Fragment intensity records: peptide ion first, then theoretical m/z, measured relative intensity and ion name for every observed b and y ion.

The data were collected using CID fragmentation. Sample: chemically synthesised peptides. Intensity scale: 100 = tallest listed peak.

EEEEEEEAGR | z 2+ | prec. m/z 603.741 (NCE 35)
175.119, 2 = y1
232.140, 52 = y2
259.092, 38 = b2
303.178, 72 = y3
388.135, 27 = b3
410.178, 3 = y7++
432.220, 86 = y4
474.699, 19 = y8++
517.178, 8 = b4
539.220, 1 = y9++
561.263, 100 = y5
646.220, 7 = b5
690.305, 84 = y6
775.263, 6 = b6
819.348, 38 = y7
904.305, 7 = b7
948.391, 25 = y8
975.343, 7 = b8
1032.364, 2 = b9

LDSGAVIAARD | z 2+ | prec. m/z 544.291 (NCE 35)
229.118, 14 = b2
273.156, 4 = y5++
290.146, 13 = y2
316.150, 5 = b3
361.183, 37 = y3
373.172, 2 = b4
430.235, 31 = y9++
432.220, 77 = y4
444.209, 24 = b5
477.772, 100 = b10++
644.373, 67 = y6
656.361, 35 = b7
715.410, 11 = y7
727.398, 24 = b8
772.431, 11 = y8
798.436, 10 = b9
859.463, 41 = y9
954.537, 2 = b10
974.490, 3 = y10

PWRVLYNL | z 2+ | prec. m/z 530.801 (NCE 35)
246.145, 11 = y2
284.139, 3 = b2
326.700, 3 = b5++
408.232, 7 = b6++
409.208, 16 = y3
440.240, 11 = b3
465.253, 100 = b7++
522.292, 30 = y4
539.309, 4 = b4
621.361, 3 = y5
652.393, 34 = b5
777.462, 10 = y6
815.456, 31 = b6
929.499, 10 = b7
963.541, 4 = y7

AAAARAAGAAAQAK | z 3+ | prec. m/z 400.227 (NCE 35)
143.081, 9 = b2
209.126, 3 = y4++
214.119, 2 = b3
256.651, 1 = b6++
280.164, 1 = y6++
285.156, 1 = b4
292.169, 4 = b7++
320.680, 4 = b8++
344.193, 1 = y8++
346.208, 3 = y3
356.198, 51 = b9++
379.711, 4 = y9++
391.717, 20 = b10++
417.246, 4 = y4
441.257, 2 = b5
457.762, 5 = y10++
488.283, 6 = y5
491.265, 2 = b12++
493.281, 18 = y11++
512.294, 3 = b6
526.783, 1 = b13++
528.799, 100 = y12++
564.318, 8 = y13++
583.331, 1 = b7
616.341, 5 = y7
640.353, 3 = b8
711.390, 1 = b9

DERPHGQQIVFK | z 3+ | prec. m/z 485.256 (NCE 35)
147.113, 3 = y1
245.077, 6 = b2
249.619, 3 = b4++
294.181, 18 = y2
318.148, 12 = b5++
346.659, 6 = b6++
393.250, 18 = y3
401.178, 15 = b3
410.240, 18 = y7++
474.718, 53 = b8++
478.769, 6 = y8++
498.231, 6 = b4
506.334, 12 = y4
527.296, 15 = y9++
531.260, 100 = b9++
580.794, 41 = b10++
605.346, 12 = y10++
634.392, 18 = y5
635.290, 26 = b5
654.328, 15 = b11++
692.311, 6 = b6
819.472, 18 = y7
820.370, 12 = b7

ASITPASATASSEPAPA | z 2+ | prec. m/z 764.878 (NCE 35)
258.145, 4 = y3
272.160, 5 = b3
355.198, 36 = y4
373.208, 32 = b4
470.261, 4 = b5
484.240, 16 = y5
541.298, 14 = b6
571.272, 21 = y6
628.330, 15 = b7
658.304, 95 = y7
699.367, 86 = b8
729.341, 88 = y8
800.415, 26 = b9
830.389, 100 = y9
871.452, 71 = b10
901.426, 24 = y10
958.484, 24 = b11
988.458, 25 = y11
1045.516, 22 = b12
1059.495, 4 = y12
1156.548, 98 = y13
1174.559, 47 = b13
1257.596, 28 = y14
1271.611, 3 = b14
1342.649, 99 = b15

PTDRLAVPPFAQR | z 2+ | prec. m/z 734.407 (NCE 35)
303.178, 2 = y2
314.135, 2 = b3
374.215, 1 = y3
470.236, 12 = b4
474.269, 1 = b9++
521.283, 2 = y4
547.803, 3 = b10++
577.843, 100 = y10++
583.320, 9 = b5
618.336, 4 = y5
635.357, 8 = y11++
647.351, 1 = b12++
654.357, 8 = b6
685.881, 2 = y12++
715.389, 53 = y6
753.425, 34 = b7
814.457, 8 = y7
850.478, 2 = b8
885.494, 13 = y8
998.578, 20 = y9
1094.599, 5 = b10
1165.636, 3 = b11
1293.695, 9 = b12